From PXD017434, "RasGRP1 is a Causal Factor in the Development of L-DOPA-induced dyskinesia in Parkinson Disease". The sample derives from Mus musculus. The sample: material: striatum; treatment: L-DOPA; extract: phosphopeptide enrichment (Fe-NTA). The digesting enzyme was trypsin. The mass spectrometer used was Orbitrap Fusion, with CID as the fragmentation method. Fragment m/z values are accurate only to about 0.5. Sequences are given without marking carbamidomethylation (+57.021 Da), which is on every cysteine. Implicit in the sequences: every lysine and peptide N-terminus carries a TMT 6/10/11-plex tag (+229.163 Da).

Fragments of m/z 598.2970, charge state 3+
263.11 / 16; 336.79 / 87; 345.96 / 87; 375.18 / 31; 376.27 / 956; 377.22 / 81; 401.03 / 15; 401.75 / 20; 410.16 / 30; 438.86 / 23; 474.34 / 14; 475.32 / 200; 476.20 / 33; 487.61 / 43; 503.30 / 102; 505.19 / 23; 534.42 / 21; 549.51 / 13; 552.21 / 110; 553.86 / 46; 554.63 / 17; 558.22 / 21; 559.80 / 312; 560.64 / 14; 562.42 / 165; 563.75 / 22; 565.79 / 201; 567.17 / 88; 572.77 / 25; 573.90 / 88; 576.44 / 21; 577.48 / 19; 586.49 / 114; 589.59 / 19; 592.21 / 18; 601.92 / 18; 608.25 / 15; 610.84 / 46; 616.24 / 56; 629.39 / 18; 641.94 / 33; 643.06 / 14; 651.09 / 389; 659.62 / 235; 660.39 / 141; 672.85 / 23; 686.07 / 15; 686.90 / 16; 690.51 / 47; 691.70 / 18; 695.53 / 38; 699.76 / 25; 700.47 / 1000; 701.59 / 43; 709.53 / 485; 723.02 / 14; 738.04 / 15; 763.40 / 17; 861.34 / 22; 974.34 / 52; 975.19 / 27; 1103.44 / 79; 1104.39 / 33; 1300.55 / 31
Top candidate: SDFS(ph)DLEQSVK
Estimated confidence: high
Also possible: S(ph)DFSDLEQSVK - very low
Error: -0.3 ppm | Bonds covered: 6 of 10
Assignments for the leading candidate: {"y4²⁺": 345.96, "y1": 376.27, "y1 13C": 377.22, "y5²⁺": 410.16, "b6-H3PO4²⁺": 438.86, "y2": 475.32, "y2 13C": 476.20, "b6²⁺": 487.61, "b7-H3PO4²⁺": 503.30, "b7²⁺": 552.21, "y3": 562.42, "precursor-H3PO4³⁺": 565.79, "b8-H3PO4²⁺": 567.17, "b9-H3PO4²⁺": 610.84, "b8²⁺": 616.24, "b9-H2O²⁺": 651.09, "b9²⁺": 659.62, "y4": 690.51, "y4 13C": 691.70, "b10-H2O²⁺": 700.47, "b10²⁺": 709.53, "b5-H3PO4": 763.40, "b5": 861.34, "b6": 974.34, "b6 13C": 975.19, "b7": 1103.44, "b7 13C": 1104.39, "b9-H2O": 1300.55}